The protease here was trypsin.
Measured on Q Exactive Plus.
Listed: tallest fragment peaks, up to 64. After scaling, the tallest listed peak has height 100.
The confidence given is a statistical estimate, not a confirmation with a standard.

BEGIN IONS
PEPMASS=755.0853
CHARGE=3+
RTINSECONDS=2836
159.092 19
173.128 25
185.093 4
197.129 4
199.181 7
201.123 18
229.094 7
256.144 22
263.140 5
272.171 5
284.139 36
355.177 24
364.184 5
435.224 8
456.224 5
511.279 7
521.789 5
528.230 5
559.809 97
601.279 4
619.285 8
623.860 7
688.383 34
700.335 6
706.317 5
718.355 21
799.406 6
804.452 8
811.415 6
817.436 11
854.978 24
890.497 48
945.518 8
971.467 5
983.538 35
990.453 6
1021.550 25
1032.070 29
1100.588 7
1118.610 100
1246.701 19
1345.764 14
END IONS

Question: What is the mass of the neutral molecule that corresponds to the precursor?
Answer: 2262.234 Da, where the mass equals 3 times (m/z − 1.00728).

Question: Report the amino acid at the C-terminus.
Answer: The residue is lysine (K).

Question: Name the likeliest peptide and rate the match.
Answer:
  ISPWATYVVKPPITEGLTYK | 99%

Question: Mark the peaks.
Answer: 159.092 -> imm(W), 173.128 -> a(2), 185.093 -> int(SP), 201.123 -> b(2), 256.144 -> int(PW-CO), 263.140 -> int(YV), 284.139 -> int(PW), 355.177 -> int(PWA), 364.184 -> int(TYV), 435.224 -> int(ATYV), 456.224 -> int(PWAT), 511.279 -> y(9)++, 559.809 -> y(10)++, 619.285 -> int(PWATY), 623.860 -> y(11)++, 718.355 -> int(PWATYV), 804.452 -> y(14)++, 811.415 -> y(7), 854.978 -> y(15)++, 890.497 -> y(16)++, 983.538 -> y(17)++, 1021.550 -> y(9), 1032.070 -> y(18)++, 1100.588 -> y(10)-H2O, 1118.610 -> y(10), 1246.701 -> y(11), 1345.764 -> y(12)

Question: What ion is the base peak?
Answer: The signal at m/z 1118.610 is annotated y(10): the last 10 residues (PPITEGLTYK), charge 1+.

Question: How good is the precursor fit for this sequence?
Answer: Theoretical m/z 755.0839; mass error +1.8 ppm.